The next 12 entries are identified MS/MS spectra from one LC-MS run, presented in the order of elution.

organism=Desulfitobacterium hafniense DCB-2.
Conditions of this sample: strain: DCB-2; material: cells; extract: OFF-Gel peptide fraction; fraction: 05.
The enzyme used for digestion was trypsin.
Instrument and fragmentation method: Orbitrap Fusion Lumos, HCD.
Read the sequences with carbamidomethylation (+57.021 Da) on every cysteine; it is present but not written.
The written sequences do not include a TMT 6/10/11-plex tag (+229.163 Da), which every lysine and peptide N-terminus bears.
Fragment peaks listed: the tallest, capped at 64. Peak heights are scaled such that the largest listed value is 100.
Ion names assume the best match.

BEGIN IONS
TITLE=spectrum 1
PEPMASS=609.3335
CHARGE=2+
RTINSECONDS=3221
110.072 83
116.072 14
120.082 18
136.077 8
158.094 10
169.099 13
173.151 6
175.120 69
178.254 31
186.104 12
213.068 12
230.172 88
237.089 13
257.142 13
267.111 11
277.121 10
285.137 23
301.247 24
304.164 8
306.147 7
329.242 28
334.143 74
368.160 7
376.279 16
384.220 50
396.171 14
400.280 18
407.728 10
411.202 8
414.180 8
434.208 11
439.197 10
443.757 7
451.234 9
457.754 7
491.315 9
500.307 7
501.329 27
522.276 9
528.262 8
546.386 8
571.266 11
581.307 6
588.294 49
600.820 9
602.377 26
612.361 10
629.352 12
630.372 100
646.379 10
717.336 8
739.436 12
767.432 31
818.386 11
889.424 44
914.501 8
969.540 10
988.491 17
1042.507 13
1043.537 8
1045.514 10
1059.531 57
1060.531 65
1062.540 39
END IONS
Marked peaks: y1 (175.120), y2 (304.164), y3 (451.234), y4 (588.294), y5 (717.336), y6 (818.386), y7 (889.424), b1 (329.242), b2 (400.280), b3 (501.329), b4 (630.372), b5 (767.432), b5++ (384.220), b6 (914.501), b6++ (457.754), b7 (1043.537), b7++ (522.276), y1-NH3 (158.094), y3-NH3 (434.208), y4-NH3 (571.266), b4-H2O (612.361), a1 (301.247), a4 (602.377), a5 (739.436), parent-NH3++ (600.820), HF-CO internal (257.142), EH internal (267.111), FE internal (277.121), HF internal (285.137), TEH internal (368.160), EHF-H2O internal (396.171), EHF internal (414.180), ATEH internal (439.197), Imm-H (110.072), Imm-F (120.082), intact tag (230.172)
Peptide call: VATEHFER
Estimated probability: 99%
Elemental formula: C51[13C]4H85N14[15N]O16 | Share of listed intensity explained: 64% | Cleavages seen: 7 of 7 | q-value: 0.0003 | Residues the ladder does not order: none

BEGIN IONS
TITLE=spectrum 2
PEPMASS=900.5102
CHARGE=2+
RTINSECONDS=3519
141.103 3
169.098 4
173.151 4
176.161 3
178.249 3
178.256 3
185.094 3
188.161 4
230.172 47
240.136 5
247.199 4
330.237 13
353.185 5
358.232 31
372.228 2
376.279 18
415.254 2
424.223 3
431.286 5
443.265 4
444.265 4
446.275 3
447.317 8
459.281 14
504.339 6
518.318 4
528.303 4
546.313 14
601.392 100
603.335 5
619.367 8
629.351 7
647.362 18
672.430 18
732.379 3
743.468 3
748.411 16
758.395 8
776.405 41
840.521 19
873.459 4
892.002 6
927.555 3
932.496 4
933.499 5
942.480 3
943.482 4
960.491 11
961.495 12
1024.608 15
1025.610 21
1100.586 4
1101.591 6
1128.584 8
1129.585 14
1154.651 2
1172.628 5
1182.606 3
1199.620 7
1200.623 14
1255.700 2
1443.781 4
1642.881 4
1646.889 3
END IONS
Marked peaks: y1 (376.279), y2 (447.317), y3 (504.339), y4 (601.392), y5 (672.430), y6 (743.468), y7 (840.521), y8 (927.555), y9 (1024.608), b1 (358.232), b2 (459.281), b3 (546.313), b4 (647.362), b5 (776.405), b6 (873.459), b7 (960.491), b9 (1128.584), b10 (1199.620), b3-H2O (528.303), b4-H2O (629.351), b5-H2O (758.395), b7-H2O (942.480), a1 (330.237), a2 (431.286), a3 (518.318), a4 (619.367), a5 (748.411), a7 (932.496), a9 (1100.586), parent-NH3++ (892.002), PA-CO internal (141.103), PA internal (169.098), PS internal (185.094), PAA internal (240.136), PSPA internal (353.185), PSPAA internal (424.223), intact tag (230.172), b7 13C (961.495)
Peptide call: QTSTEPSPAAPGAK
Estimated probability: 99%
Elemental formula: C72[13C]8H132N18[15N]2O26 | Share of listed intensity explained: 79% | Cleavages seen: 13 of 13 | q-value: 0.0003 | Residues the ladder does not order: none

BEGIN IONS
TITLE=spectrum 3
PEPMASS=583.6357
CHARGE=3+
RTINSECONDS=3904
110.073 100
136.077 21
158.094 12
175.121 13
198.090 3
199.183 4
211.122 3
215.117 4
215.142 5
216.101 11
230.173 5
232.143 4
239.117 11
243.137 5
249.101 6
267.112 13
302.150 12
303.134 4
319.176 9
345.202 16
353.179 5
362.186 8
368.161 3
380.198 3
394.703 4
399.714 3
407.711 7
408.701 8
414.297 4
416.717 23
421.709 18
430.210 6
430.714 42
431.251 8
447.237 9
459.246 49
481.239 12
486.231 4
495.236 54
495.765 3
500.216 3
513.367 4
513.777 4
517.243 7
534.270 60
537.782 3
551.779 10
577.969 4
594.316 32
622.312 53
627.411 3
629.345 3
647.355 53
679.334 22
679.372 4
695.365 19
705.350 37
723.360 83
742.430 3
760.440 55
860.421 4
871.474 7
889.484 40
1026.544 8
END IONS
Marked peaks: y1 (175.121), y2 (232.143), y3 (319.176), y4 (447.237), y5 (534.270), y6 (647.355), y7 (760.440), y8 (889.484), y9 (1026.544), y9++ (513.777), b1 (345.202), b2 (459.246), b3 (622.312), b4 (723.360), b5 (860.421), b5++ (430.714), b6++ (495.236), b7++ (551.779), y1-NH3 (158.094), y2-NH3 (215.117), y3-NH3 (302.150), y4-NH3 (430.210), y5-NH3 (517.243), y6-H2O (629.345), y7-H2O (742.430), y8-H2O (871.474), b4-H2O (705.350), b5-H2O++ (421.709), b6-H2O++ (486.231), a2 (431.251), a3 (594.316), a4 (695.365), SQ-H2O internal (198.090), TH-CO internal (211.122), EL-CO internal (215.142), SQ internal (216.101), TH internal (239.117), EL internal (243.137), HE-H2O internal (249.101), HE internal (267.112), SQS internal (303.134), HEL-H2O internal (362.186), THE internal (368.161), HEL internal (380.198), Imm-H (110.073), Imm-Y (136.077), intact tag (230.173)
Peptide call: DNYTHELISQSGR
Estimated probability: 99%
Elemental formula: C71[13C]4H118N21[15N]O26 | Share of listed intensity explained: 89% | Cleavages seen: 12 of 12 | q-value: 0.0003 | Residues the ladder does not order: none

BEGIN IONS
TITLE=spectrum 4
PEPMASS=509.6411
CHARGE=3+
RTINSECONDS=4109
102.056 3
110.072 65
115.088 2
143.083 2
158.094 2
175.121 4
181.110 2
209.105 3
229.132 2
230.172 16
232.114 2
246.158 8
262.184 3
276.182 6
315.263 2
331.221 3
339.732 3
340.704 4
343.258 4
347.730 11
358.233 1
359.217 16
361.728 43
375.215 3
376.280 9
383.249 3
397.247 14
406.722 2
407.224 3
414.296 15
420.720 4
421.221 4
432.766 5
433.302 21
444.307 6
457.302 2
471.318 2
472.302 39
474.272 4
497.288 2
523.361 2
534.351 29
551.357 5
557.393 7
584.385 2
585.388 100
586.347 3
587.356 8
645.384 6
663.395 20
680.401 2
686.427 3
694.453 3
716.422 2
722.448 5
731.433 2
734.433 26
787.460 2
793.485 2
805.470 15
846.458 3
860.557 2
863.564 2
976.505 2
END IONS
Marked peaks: y1 (376.280), y2 (433.302), y3 (534.351), y4 (663.395), y5 (734.433), y6 (805.470), b1 (359.217), b2 (472.302), b3 (585.388), b4 (722.448), b4++ (361.728), b5 (793.485), b5++ (397.247), b6++ (432.766), b7++ (497.288), y4-H2O (645.384), y5-H2O (716.422), y6-H2O (787.460), a1 (331.221), a2 (444.307), a3 (557.393), a4 (694.453), AA-CO internal (115.088), AA internal (143.083), HA-CO internal (181.110), HA internal (209.105), Imm-E (102.056), Imm-H (110.072), intact tag (230.172)
Peptide call: EILHAAETGK
Estimated probability: 99%
Elemental formula: C62[13C]8H117N15[15N]2O20 | Share of listed intensity explained: 78% | Cleavages seen: 9 of 9 | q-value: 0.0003 | Residues the ladder does not order: none

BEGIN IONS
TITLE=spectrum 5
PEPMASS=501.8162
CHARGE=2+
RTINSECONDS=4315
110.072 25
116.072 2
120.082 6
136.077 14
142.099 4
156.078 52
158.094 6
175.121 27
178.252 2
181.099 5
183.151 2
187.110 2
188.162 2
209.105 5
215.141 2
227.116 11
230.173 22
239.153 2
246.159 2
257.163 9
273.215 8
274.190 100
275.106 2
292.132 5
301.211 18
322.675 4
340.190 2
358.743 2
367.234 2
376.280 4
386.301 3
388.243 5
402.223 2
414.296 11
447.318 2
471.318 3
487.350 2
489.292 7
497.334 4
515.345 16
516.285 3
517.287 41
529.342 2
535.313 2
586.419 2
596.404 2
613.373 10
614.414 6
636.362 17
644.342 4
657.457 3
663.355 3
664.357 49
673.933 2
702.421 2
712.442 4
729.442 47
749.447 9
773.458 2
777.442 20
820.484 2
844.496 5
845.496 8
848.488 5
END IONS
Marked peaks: y1 (175.121), y2 (274.190), y6 (702.421), b1 (301.211), b2 (414.296), b3 (515.345), b4 (614.414), b5 (729.442), y1-NH3 (158.094), y2-NH3 (257.163), b3-H2O (497.334), b4-H2O (596.404), a1 (273.215), a2 (386.301), a3 (487.350), a4 (586.419), intact tag (230.173)
Peptide call: ALTVDVR
Estimated probability: 98%
Elemental formula: C41[13C]4H80N11[15N]O13 | Share of listed intensity explained: 43% | Cleavages seen: 6 of 6 | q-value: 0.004 | Residues the ladder does not order: none

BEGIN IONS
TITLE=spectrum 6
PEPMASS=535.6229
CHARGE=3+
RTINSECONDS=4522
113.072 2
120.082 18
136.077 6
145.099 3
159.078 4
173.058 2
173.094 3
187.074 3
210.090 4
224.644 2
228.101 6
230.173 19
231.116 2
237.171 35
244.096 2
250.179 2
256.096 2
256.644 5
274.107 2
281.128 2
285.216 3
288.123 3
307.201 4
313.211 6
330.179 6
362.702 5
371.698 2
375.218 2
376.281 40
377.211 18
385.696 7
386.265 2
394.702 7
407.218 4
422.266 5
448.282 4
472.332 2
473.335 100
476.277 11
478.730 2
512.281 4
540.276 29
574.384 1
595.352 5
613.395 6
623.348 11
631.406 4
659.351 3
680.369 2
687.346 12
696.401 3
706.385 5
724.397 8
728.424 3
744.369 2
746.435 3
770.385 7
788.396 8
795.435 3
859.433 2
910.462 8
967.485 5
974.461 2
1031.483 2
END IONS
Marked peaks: y1 (376.281), y2 (473.335), y2++ (237.171), y3 (574.384), y4 (631.406), y5 (746.435), b1 (377.211), b2 (540.276), b3 (687.346), b4 (788.396), b5 (859.433), b6 (974.461), b7 (1031.483), y4-H2O (613.395), y4-H2O++ (307.201), y5-H2O (728.424), b2-CH4SO (476.277), b3-CH4SO (623.348), b4-CH4SO (724.397), b4-H2O (770.385), b5-CH4SO (795.435), b6-CH4SO (910.462), b7-CH4SO (967.485), a2 (512.281), a3 (659.351), TA-CO internal (145.099), GT internal (159.078), DG internal (173.058), TA internal (173.094), AD internal (187.074), ADG internal (244.096), DGT-H2O internal (256.096), DGT internal (274.107), TAD internal (288.123), Imm-F (120.082), Imm-Y (136.077), intact tag (230.173)
Peptide call: M[+15.9949]YFTADGTPK
Estimated probability: 99%
Elemental formula: C67[13C]8H115N13[15N]2O21S | Share of listed intensity explained: 81% | Cleavages seen: 9 of 9 | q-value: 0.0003 | Residues the ladder does not order: none

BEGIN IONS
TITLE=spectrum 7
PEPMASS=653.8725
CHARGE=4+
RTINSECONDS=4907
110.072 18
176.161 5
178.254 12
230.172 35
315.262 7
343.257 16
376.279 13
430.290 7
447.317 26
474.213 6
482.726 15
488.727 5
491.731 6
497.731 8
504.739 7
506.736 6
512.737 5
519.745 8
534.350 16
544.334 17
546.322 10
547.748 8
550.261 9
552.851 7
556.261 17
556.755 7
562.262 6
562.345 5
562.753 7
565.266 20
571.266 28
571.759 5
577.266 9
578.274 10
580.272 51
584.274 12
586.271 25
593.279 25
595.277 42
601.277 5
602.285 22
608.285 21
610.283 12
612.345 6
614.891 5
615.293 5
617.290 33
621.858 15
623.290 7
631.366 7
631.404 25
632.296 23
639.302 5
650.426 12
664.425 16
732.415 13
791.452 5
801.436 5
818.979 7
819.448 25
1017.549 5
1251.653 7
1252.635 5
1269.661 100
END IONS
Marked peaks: y1 (376.279), y2 (447.317), y3 (534.350), y4 (631.404), b9++ (614.891), b10++ (664.425), b13++ (818.979), b13+++ (546.322), y2-NH3 (430.290), Imm-H (110.072), intact tag (230.172)
Peptide call: YGLTVLRPVVHGDESEPSAK
Estimated probability: 90%
Elemental formula: C111[13C]8H192N28[15N]2O35 | Share of listed intensity explained: 19% | Cleavages seen: 7 of 19 | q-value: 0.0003 | Residues the ladder does not order: Y1-V9, H11-D13, E14-E16

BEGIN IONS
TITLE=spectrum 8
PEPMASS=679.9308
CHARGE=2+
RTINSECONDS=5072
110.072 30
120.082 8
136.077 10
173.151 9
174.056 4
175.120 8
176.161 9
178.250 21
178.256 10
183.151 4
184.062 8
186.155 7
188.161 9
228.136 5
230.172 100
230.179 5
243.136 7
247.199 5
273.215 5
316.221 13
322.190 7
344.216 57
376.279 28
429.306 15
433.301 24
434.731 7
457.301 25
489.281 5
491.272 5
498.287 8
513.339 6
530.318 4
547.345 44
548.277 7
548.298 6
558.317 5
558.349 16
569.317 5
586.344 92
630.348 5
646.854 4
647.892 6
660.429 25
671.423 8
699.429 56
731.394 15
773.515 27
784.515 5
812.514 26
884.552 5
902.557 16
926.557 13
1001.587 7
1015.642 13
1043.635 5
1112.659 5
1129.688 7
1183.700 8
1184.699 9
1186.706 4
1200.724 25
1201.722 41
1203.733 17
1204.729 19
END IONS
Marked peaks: y1 (376.279), y2 (433.301), y3 (547.345), y4 (660.429), y5 (773.515), y6 (902.557), y7 (1015.642), b1 (344.216), b2 (457.301), b3 (586.344), b4 (699.429), b5 (812.514), b6 (926.557), y3-NH3 (530.318), y6-H2O (884.552), b3-NH3 (569.317), a1 (316.221), a2 (429.306), a3 (558.349), a5 (784.515), IN internal (228.136), LE internal (243.136), intact tag (230.172)
Peptide call: NLELINGK
Estimated probability: 99%
Elemental formula: C55[13C]8H109N13[15N]2O17 | Share of listed intensity explained: 61% | Cleavages seen: 7 of 7 | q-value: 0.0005 | Residues the ladder does not order: none

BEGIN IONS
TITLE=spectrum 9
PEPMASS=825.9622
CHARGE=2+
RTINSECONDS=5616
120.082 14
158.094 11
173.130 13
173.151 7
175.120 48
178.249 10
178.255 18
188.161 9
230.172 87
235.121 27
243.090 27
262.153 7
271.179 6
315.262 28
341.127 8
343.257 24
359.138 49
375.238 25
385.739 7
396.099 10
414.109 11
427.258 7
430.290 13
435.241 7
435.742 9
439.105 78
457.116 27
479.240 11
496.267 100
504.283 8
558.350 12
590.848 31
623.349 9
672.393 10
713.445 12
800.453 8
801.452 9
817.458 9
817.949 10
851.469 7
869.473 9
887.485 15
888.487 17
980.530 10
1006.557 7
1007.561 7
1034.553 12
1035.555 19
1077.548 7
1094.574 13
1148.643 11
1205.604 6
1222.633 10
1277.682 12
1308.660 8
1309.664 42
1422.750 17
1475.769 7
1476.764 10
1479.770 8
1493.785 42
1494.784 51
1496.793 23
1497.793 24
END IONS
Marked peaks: y1 (175.120), y3 (375.238), y4 (504.283), y7 (851.469), y11 (1308.660), b1 (343.257), b2 (430.290), b3 (558.350), b4 (672.393), b5 (800.453), b6 (887.485), b7 (1034.553), y1-NH3 (158.094), y2-NH3 (271.179), b6-H2O (869.473), a1 (315.262), a7 (1006.557), Imm-F (120.082), intact tag (230.172), a7 13C (1007.561)
Peptide call: LSQNQSFLESLR
Estimated probability: 99%
Elemental formula: C69[13C]4H120N19[15N]O23 | Share of listed intensity explained: 30% | Cleavages seen: 10 of 11 | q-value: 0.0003 | Residues the ladder does not order: S10-L11

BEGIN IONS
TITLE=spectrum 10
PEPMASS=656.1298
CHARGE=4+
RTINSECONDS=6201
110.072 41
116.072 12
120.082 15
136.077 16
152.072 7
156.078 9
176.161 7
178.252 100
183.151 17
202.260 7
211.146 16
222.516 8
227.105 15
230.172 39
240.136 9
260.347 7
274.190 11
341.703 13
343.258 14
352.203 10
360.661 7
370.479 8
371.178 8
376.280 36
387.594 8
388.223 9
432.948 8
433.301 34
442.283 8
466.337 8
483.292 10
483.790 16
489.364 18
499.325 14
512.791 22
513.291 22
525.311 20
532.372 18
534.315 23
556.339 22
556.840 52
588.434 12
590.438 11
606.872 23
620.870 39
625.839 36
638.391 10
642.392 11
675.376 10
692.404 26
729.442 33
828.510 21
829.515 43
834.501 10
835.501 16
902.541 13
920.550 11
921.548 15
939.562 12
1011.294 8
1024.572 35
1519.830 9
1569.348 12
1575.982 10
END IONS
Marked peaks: y1 (376.280), y2 (433.301), y3 (532.372), y4 (692.404), y6 (902.541), b1 (343.258), b4 (638.391), b8 (1024.572), b8++ (512.791), b10++ (625.839), b11++ (675.376), PIC internal (371.178), Imm-H (110.072), intact tag (230.172), b8++ 13C (513.291)
Peptide call: IGHTGTLDPEVTGVLPICVGK
Estimated probability: 99%
Elemental formula: C111[13C]8H199N27[15N]2O34S | Share of listed intensity explained: 31% | Cleavages seen: 10 of 20 | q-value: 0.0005 | Residues the ladder does not order: G2-T4, G5-D8, P9-E10, T12-L15, P16-I17

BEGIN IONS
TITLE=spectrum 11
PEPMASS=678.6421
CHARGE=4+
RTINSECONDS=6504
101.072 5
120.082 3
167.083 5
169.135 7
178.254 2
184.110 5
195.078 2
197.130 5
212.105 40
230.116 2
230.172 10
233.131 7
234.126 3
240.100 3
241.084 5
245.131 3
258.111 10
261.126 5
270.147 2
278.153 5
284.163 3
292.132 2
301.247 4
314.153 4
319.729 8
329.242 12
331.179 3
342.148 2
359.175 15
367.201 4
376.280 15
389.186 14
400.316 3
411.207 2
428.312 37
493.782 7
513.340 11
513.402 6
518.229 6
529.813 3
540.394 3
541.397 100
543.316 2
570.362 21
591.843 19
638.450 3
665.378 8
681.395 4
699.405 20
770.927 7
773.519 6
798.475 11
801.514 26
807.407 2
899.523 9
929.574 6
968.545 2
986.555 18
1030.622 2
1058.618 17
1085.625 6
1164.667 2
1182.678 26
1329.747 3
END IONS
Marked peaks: y1 (376.280), y2 (513.340), y3 (570.362), y4 (699.405), y5 (798.475), y6 (899.523), y7 (986.555), y7++ (493.782), y8 (1085.625), y8++ (543.316), y9 (1182.678), y9++ (591.843), y10 (1329.747), y10++ (665.378), y12++ (770.927), b1 (329.242), b2 (428.312), b3 (541.397), b4 (638.450), b5 (801.514), b6 (929.574), b7 (1058.618), y4-H2O (681.395), y7-H2O (968.545), y9-H2O (1164.667), a1 (301.247), a2 (400.316), a3 (513.402), a5 (773.519), a7 (1030.622), PV-CO internal (169.135), PN-CO internal (184.110), PV internal (197.130), PN internal (212.105), QE-CO internal (230.116), PY-CO internal (233.131), QE-H2O internal (240.100), FP internal (245.131), QE internal (258.111), PY internal (261.126), PVS internal (284.163), YQ internal (292.132), PNF internal (359.175), PYQ internal (389.186), PYQE internal (518.229), Imm-Q (101.072), Imm-F (120.082), intact tag (230.172)
Peptide call: VVIPYQEIPNFPVSTVEGHK
Estimated probability: 99%
Elemental formula: C121[13C]8H201N27[15N]2O34 | Share of listed intensity explained: 91% | Cleavages seen: 18 of 19 | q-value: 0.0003 | Residues the ladder does not order: P9-N10

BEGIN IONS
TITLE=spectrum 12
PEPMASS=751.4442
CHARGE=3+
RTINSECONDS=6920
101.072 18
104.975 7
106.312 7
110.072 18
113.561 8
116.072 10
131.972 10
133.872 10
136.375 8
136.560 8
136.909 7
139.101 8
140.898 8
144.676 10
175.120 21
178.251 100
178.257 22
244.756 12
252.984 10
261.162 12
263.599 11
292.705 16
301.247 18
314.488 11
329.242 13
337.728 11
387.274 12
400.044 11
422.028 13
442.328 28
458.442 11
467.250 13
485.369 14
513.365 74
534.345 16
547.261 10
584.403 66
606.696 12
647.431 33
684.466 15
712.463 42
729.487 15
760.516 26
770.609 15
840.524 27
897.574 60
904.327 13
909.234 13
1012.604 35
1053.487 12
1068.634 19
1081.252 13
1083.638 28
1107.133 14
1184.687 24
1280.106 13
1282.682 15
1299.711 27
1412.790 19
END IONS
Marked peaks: y1 (175.120), y3 (387.274), y4 (534.345), y5 (647.431), y6 (760.516), y7 (897.574), y8 (1012.604), y9 (1083.638), y10 (1184.687), y11 (1299.711), b1 (329.242), b2 (442.328), b3 (513.365), b4 (584.403), b5 (712.463), b6 (840.524), b8 (1068.634), y11-NH3 (1282.682), a1 (301.247), a3 (485.369), a5 (684.466), LF internal (261.162), Imm-Q (101.072), Imm-H (110.072)
Peptide call: VIAAQQIDTADHLLFLVR
Estimated probability: 99%
Elemental formula: C100[13C]4H171N26[15N]O28 | Share of listed intensity explained: 57% | Cleavages seen: 16 of 17 | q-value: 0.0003 | Residues the ladder does not order: L16-V17